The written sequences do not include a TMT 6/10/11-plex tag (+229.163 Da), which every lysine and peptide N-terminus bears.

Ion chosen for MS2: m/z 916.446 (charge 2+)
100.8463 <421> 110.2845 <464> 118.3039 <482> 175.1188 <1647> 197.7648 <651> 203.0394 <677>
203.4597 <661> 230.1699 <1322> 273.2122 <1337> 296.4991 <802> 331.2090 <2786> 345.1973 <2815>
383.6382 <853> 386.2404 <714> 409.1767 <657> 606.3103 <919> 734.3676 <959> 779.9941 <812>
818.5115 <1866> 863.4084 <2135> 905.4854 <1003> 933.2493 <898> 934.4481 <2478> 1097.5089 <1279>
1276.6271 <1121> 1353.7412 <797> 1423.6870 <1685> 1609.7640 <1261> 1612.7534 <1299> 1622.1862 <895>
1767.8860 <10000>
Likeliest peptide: DFNQEAYVGGTM(+15.99)VR
Estimated probability: 0.99
Modified residues: oxidation on M12
Formula: C76[13C]4H123N20[15N]O26S
Explained intensity: 34%
Backbone bonds with an ion: 7 of 13
Measured neutral mass: 1830.877 Da
Annotation: {"b1": 345.1973, "b6": 934.4481, "b5": 863.4084, "y1": 175.1188, "tag ion": 230.1699, "b7": 1097.5089, "y12-CH4SO": 1276.6271, "y9-CH4SO": 905.4854, "b4": 734.3676, "b3": 606.3103}

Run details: The sample was sourced from Canis lupus familiaris. The sample: strain: MDCK-II. Proteolysis: trypsin. Run on Orbitrap Fusion Lumos.